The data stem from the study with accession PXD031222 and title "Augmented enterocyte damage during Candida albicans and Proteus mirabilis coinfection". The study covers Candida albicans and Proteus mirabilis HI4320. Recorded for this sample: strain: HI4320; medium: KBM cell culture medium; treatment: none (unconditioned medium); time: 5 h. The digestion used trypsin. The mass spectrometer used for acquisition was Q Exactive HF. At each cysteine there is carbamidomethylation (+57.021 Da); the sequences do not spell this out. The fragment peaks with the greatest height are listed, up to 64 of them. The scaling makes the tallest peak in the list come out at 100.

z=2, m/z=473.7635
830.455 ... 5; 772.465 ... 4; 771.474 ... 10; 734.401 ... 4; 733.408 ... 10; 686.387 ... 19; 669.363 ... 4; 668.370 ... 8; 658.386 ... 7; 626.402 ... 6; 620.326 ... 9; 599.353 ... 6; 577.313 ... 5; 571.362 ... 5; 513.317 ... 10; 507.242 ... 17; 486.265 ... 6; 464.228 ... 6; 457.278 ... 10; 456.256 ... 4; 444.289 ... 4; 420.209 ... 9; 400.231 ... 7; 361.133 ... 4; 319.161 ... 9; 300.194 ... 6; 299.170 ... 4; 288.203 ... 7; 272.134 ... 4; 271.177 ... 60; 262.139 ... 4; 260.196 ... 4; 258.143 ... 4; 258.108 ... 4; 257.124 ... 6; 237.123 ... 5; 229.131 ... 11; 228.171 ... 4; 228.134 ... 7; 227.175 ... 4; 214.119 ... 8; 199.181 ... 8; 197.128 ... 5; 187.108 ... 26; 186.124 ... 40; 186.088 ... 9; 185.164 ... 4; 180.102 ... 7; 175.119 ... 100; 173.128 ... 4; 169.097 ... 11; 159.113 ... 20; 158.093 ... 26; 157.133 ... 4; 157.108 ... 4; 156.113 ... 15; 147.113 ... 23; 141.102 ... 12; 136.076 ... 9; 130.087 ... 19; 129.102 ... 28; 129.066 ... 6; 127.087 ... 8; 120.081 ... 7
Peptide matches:
1) NVLISTGDK (confidence 99%)
Formula: C40H71N11O15
Calculated mass: 945.5131 Da
Precursor mass error: -0.7 ppm
Explained intensity: 25%
Bonds covered: 7 of 8
Protein match: DNA polymerase I (polA, B4EZ66)
Taxon: Proteus mirabilis
Order taken from the database: N1-V2
Ion assignments: 129.10 y1-H2O, 130.09 y1-NH3, 147.11 y1, 186.12 a2, 214.12 b2, 262.14 y2, 319.16 y3, 361.13 int STGD, 420.21 y4, 507.24 y5, 620.33 y6, 733.41 y7